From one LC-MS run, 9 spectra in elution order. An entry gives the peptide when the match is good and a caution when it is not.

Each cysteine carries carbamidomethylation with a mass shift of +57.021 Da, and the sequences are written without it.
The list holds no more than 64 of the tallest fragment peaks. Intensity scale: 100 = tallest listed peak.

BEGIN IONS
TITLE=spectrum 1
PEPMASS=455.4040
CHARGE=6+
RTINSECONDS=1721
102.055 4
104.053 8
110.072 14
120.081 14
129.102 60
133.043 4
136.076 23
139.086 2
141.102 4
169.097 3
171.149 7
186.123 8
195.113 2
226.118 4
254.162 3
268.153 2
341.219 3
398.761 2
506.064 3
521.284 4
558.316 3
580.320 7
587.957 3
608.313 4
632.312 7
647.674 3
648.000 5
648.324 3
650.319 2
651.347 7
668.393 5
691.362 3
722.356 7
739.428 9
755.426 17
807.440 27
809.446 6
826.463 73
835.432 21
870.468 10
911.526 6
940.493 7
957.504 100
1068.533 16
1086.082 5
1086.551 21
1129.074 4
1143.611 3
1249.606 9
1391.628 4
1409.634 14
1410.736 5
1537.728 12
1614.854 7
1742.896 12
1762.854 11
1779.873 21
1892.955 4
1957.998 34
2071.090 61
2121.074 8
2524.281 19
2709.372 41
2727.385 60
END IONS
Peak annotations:
- 668.393: y5
- 755.426: y6
- 826.463: y7
- 957.504: y8
- 1086.551: y9
- 1249.606: y10
- 1409.634: y11
- 1537.728: y12
- 1779.873: y14
- 1892.955: y15
- 1129.074: y19(2+)
- 186.123: b2
- 608.313: b6
- 722.356: b8
- 1068.533: y9-H2O
- 1391.628: y11-H2O
- 1762.854: y14-NH3
- 2524.281: y22-H2O
- 169.097: b2-NH3
- 580.320: a6
- 2727.385: precursor
- 341.219: internal LIN
- 102.055: immonium E
- 104.053: immonium M
- 110.072: immonium H
- 133.043: immonium C(cam)
- 136.076: immonium Y
Candidates, best first:
1. GKEGVHGGLINKKCYEMASHLRRS - 0.99

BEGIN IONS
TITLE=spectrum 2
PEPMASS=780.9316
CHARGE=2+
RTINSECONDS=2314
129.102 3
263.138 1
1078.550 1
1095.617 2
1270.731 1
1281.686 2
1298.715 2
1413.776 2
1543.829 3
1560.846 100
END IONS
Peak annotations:
- 263.138: y2
- 1078.550: y9
- 1298.715: b12
- 1095.617: b11-NH3
- 1281.686: b12-NH3
- 1270.731: a12
- 1560.846: precursor
Candidates, best first:
1. IVGGRPARPHAWPF - 0.60

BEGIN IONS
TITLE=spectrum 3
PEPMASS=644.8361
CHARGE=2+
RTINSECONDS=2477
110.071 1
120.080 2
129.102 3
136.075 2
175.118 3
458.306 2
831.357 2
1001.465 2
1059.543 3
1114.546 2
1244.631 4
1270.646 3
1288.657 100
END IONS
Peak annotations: no ion series assigned
Candidates, best first: unassigned

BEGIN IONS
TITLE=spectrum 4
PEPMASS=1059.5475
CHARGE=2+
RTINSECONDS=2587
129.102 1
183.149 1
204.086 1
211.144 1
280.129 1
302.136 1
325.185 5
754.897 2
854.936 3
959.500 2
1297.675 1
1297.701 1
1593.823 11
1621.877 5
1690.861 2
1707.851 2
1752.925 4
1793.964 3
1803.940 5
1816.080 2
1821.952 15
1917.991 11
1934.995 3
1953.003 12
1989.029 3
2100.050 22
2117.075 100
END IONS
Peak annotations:
- 1593.823: y13
- 1707.851: y14
- 1917.991: y16
- 959.500: y16(2+)
- 1989.029: y17
- 854.936: b15(2+)
- 1821.952: b16
- 1953.003: b17
- 280.129: b3-H2O
- 1690.861: b15-H2O
- 1803.940: b16-H2O
- 1934.995: b17-H2O
- 1793.964: a16
- 325.185: internal PLN
Candidates, best first:
1. EAPLNPKANREKMTQIMF - 0.90

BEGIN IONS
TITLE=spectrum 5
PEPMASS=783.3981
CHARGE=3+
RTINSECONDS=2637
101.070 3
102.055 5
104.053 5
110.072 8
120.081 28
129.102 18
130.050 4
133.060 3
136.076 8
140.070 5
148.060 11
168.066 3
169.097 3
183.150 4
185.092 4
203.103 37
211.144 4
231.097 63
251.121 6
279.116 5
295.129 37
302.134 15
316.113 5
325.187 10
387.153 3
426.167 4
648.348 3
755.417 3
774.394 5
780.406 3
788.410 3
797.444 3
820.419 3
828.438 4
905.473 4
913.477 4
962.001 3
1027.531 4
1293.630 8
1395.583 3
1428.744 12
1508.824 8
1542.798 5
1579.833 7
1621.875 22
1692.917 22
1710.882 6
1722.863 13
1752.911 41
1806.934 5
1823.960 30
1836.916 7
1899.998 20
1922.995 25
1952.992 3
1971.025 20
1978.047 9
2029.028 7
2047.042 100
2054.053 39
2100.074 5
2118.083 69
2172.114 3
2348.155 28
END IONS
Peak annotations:
- 148.060: y1
- 295.129: y2
- 426.167: y3
- 1722.863: y14
- 1836.916: y15
- 2047.042: y17
- 2118.083: y18
- 231.097: b2
- 302.134: b3
- 905.473: b16(2+)
- 1922.995: b17
- 962.001: b17(2+)
- 2054.053: b18
- 1027.531: b18(2+)
- 130.050: y1-H2O
- 2029.028: y17-H2O
- 2100.074: y18-H2O
- 203.103: a2
- 169.097: internal AP
- 183.150: internal PL-CO
- 211.144: internal PL
- 251.121: internal MF-CO
- 279.116: internal MF
- 325.187: internal PLN
- 101.070: immonium Q
- 102.055: immonium E
- 104.053: immonium M
- 120.081: immonium F
Candidates, best first:
1. TEAPLNPKANREKMTQIMFE - 0.90

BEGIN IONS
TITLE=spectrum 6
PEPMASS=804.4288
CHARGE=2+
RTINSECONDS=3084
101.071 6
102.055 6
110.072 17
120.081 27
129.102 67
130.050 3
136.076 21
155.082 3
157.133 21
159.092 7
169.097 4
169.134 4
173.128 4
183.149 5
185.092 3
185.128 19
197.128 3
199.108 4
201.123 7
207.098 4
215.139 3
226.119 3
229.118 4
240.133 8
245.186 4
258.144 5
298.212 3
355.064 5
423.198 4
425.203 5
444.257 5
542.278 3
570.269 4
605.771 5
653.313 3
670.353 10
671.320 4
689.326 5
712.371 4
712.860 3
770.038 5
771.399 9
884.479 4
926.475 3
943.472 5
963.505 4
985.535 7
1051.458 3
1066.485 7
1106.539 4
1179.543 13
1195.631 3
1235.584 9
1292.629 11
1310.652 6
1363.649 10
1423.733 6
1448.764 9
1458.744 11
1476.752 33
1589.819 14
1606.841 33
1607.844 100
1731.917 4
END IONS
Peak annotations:
- 245.186: y2
- 1195.631: y10
- 1310.652: y11
- 1423.733: y12
- 712.371: y12(2+)
- 185.128: b2
- 298.212: b3
- 542.278: b5
- 943.472: b9
- 1106.539: b10
- 1235.584: b11
- 1476.752: b13
- 1292.629: y11-H2O
- 1458.744: b13-H2O
- 157.133: a2
- 1448.764: a13
- 1607.844: precursor
- 102.055: immonium E
- 136.076: immonium Y
Candidates, best first:
1. AILDETKGDYEKIL - 0.99

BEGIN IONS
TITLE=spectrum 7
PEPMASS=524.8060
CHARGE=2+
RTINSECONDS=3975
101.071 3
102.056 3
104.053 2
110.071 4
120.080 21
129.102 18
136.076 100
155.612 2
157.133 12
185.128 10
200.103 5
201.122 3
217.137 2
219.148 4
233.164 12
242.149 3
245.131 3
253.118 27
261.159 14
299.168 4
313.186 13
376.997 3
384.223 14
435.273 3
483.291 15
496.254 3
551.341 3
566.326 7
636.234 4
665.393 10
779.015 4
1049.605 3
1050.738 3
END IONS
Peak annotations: no ion series assigned
Candidates, best first: unknown

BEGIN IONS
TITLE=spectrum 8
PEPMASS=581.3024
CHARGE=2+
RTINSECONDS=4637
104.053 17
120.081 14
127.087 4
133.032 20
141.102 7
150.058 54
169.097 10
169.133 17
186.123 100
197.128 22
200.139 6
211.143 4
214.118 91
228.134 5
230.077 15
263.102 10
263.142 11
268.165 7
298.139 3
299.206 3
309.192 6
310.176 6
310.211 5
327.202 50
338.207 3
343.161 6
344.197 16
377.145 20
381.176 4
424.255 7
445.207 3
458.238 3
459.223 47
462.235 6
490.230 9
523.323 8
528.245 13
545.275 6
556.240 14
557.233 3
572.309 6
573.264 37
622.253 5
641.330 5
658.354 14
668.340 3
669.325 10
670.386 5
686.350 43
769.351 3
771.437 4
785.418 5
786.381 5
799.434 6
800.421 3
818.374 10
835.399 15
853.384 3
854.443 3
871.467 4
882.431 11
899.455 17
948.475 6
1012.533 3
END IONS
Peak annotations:
- 150.058: y1
- 263.142: y2
- 835.399: y7
- 948.475: y8
- 214.118: b2
- 327.202: b3
- 424.255: b4
- 523.323: b5
- 670.386: b6
- 785.418: b7
- 899.455: b8
- 622.253: y5-NH3
- 818.374: y7-NH3
- 309.192: b3-H2O
- 310.176: b3-NH3
- 882.431: b8-NH3
- 186.123: a2
- 299.206: a3
- 871.467: a8
- 169.133: internal PV-CO
- 197.128: internal PV
- 200.139: internal NL-CO
- 211.143: internal LP
- 228.134: internal NL
- 230.077: internal DN
- 263.102: internal FD
- 310.211: internal VLP
- 343.161: internal DNL
- 344.197: internal PVF
- 377.145: internal FDN
- 459.223: internal PVFD
- 490.230: internal FDNL
- 573.264: internal PVFDN
- 686.350: internal PVFDNL
- 104.053: immonium M
- 120.081: immonium F
Candidates, best first:
1. NVLPVFDNLM - 0.99

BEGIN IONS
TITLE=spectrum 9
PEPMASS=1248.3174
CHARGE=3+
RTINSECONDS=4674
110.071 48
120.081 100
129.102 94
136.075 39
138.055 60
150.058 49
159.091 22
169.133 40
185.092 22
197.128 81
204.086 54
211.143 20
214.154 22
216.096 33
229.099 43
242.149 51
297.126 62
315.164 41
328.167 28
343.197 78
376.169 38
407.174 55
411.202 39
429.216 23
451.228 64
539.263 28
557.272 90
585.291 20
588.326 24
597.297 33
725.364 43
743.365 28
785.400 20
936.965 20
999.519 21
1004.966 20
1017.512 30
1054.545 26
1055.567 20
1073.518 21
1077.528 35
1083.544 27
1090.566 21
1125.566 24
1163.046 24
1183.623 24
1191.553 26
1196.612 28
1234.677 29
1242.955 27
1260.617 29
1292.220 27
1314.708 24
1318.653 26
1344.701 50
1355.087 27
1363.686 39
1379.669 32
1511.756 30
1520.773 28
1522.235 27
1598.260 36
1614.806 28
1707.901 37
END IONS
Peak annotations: no ion series assigned
Candidates, best first: no peptide assigned

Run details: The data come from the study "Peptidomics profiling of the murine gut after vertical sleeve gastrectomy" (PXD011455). Biological source: Mus musculus. Tissue homogenised in 6M guanidine HCl, proteins precipitated with 80% acetonitrile, HLB micro-elution SPE, reduction and alkylation; nano and normal flow LC-MS/MS on Ultimate 3000 with Q Exactive Plus, data-dependent acquisition, intact peptide search. Conditions of this sample: extract: 80% acetonitrile supernatant, HLB solid phase extraction, reduced and alkylated peptides. No protease was used to prepare these peptides.